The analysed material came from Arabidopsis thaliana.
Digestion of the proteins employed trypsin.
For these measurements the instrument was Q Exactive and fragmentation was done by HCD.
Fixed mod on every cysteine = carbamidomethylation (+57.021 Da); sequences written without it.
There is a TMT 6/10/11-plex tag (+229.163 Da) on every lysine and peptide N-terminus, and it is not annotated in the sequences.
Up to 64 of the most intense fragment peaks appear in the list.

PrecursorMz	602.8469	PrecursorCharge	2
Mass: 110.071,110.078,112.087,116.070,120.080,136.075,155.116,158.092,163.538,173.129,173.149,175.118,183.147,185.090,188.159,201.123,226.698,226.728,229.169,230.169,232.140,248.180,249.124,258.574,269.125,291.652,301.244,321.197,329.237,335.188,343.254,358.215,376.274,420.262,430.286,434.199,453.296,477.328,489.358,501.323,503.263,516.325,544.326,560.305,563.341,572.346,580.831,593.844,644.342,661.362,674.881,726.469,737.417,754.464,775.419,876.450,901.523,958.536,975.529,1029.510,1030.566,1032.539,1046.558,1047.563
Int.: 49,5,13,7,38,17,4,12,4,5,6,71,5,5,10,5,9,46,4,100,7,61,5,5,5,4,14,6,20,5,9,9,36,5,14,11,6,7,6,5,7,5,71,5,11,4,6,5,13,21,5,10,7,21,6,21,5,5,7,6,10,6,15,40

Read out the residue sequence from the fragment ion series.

Precursor: m/z 602.8469; charge: 2+; neutral mass: 1203.679 Da.

Take water plus a proton (19.018) as the start and read the y series from the C-terminus:
y1 175.118: +156.100 = R
y ion 661.362: +486.244 = a gap (residues unknown)
y ion 775.419: +114.057 = N
y ion 876.450: +101.031 = T
Last y -> MH+ (whole peptide): 328.24 = V with the terminal +229.16

The b-ion series, read from the N-terminus, with a start of 1.007 (one proton):
b1 329.237: +328.230 = V with the terminal +229.16
b2 430.286: +101.049 = T
b3 544.326: +114.040 = N
b5 754.464: +210.138 = possibly L/I + P (order not shown)
b6 901.523: +147.059 = F
b7 1030.566: +129.043 = E
Remainder from the last b ion to MH+ minus water: 156.11 = R

From these steps alone: VTN[210.138 Da]FER.

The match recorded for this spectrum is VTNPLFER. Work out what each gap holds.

PL weighs 210.137, for the gap of 210.138.
The peptide's calculated mass is 1203.681 Da.

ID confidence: firm
Ion assignments: 112.087: imm(R-NH3), 120.080: imm(F), 158.092: y(1)-NH3+, 175.118: y(1)+, 230.169: cleaved tag, 301.244: a(1)+, 329.237: b(1)+, 358.215: internal-PLF, 430.286: b(2)+, 434.199: y(3)-NH3+, 516.325: a(3)+, 544.326: b(3)+, 593.844: prec-H2O++, 644.342: y(5)-NH3+, 661.362: y(5)+, 726.469: a(5)+, 754.464: b(5)+, 775.419: y(6)+, 876.450: y(7)+, 901.523: b(6)+, 1030.566: b(7)+